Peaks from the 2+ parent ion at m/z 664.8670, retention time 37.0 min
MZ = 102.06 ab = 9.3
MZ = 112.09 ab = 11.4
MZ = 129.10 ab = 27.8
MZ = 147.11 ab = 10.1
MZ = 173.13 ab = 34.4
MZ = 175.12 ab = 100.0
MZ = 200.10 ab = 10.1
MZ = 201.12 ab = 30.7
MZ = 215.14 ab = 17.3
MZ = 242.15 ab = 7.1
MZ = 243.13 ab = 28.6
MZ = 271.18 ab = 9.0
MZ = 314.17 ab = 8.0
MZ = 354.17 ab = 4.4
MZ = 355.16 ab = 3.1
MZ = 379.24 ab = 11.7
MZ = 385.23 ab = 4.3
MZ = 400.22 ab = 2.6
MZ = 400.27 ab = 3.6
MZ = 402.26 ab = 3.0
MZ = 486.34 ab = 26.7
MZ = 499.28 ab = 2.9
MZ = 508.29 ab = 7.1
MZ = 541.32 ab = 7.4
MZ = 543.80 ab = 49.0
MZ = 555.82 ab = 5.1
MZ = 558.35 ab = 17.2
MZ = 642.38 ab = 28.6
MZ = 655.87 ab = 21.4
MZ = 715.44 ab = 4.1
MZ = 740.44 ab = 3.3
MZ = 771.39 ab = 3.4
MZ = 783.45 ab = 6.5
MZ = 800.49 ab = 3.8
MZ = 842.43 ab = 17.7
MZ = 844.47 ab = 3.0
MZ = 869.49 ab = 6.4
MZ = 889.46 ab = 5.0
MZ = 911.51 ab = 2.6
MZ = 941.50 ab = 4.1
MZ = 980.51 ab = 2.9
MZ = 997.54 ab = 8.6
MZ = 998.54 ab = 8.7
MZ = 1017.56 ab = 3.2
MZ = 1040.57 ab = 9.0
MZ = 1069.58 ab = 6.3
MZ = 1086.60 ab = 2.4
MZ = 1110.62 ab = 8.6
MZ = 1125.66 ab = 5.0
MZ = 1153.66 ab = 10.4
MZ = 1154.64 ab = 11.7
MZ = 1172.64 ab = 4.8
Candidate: LEASQLEGVARR 0.99
Modified residues: none
Formula: C55H97N19O19
Theoretical neutral mass: 1327.7208 Da
Error: -1.0 ppm
Matched intensity: 53%
Observed mass: 1327.719 Da
Order not fixed by the main ion series: L1-E2, S4-E7, G8-V9, A10-R11
Peak assignments:
MZ = 102.06 ab = 9.3 ion = imm. E
MZ = 112.09 ab = 11.4 ion = imm. R-NH3
MZ = 129.10 ab = 27.8 ion = ?
MZ = 147.11 ab = 10.1 ion = ?
MZ = 173.13 ab = 34.4 ion = ?
MZ = 175.12 ab = 100.0 ion = y1
MZ = 200.10 ab = 10.1 ion = ?
MZ = 201.12 ab = 30.7 ion = ?
MZ = 215.14 ab = 17.3 ion = a2
MZ = 242.15 ab = 7.1 ion = QL internal
MZ = 243.13 ab = 28.6 ion = b2
MZ = 271.18 ab = 9.0 ion = ?
MZ = 314.17 ab = 8.0 ion = b3
MZ = 354.17 ab = 4.4 ion = ?
MZ = 355.16 ab = 3.1 ion = ?
MZ = 379.24 ab = 11.7 ion = ?
MZ = 385.23 ab = 4.3 ion = y3-NH3
MZ = 400.22 ab = 2.6 ion = ASQL internal
MZ = 400.27 ab = 3.6 ion = ?
MZ = 402.26 ab = 3.0 ion = y3
MZ = 486.34 ab = 26.7 ion = ?
MZ = 499.28 ab = 2.9 ion = y9-H2O++
MZ = 508.29 ab = 7.1 ion = y9++
MZ = 541.32 ab = 7.4 ion = y5-NH3
MZ = 543.80 ab = 49.0 ion = y10++
MZ = 555.82 ab = 5.1 ion = ?
MZ = 558.35 ab = 17.2 ion = y5
MZ = 642.38 ab = 28.6 ion = ?
MZ = 655.87 ab = 21.4 ion = p-H2O++
MZ = 715.44 ab = 4.1 ion = ?
MZ = 740.44 ab = 3.3 ion = ?
MZ = 771.39 ab = 3.4 ion = b7
MZ = 783.45 ab = 6.5 ion = y7-NH3
MZ = 800.49 ab = 3.8 ion = ?
MZ = 842.43 ab = 17.7 ion = ?
MZ = 844.47 ab = 3.0 ion = ?
MZ = 869.49 ab = 6.4 ion = ?
MZ = 889.46 ab = 5.0 ion = ?
MZ = 911.51 ab = 2.6 ion = y8-NH3
MZ = 941.50 ab = 4.1 ion = ?
MZ = 980.51 ab = 2.9 ion = b10-H2O
MZ = 997.54 ab = 8.6 ion = y9-H2O
MZ = 998.54 ab = 8.7 ion = y9-NH3
MZ = 1017.56 ab = 3.2 ion = ?
MZ = 1040.57 ab = 9.0 ion = ?
MZ = 1069.58 ab = 6.3 ion = y10-NH3
MZ = 1086.60 ab = 2.4 ion = y10
MZ = 1110.62 ab = 8.6 ion = ?
MZ = 1125.66 ab = 5.0 ion = ?
MZ = 1153.66 ab = 10.4 ion = ?
MZ = 1154.64 ab = 11.7 ion = ?
MZ = 1172.64 ab = 4.8 ion = ?
Apparently also in the isolation window: TVIQERDVVIR, 2+, precursor 664.39. Ions: 201.12 b2, 486.34 y4, 842.43 b7, 1040.57 b9, 1153.66 b10

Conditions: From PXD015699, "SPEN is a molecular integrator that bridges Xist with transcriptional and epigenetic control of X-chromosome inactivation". Species: Mus musculus. Digestion enzyme: trypsin. The fragmentation method was HCD, and the measurements were made on Q Exactive HF-X.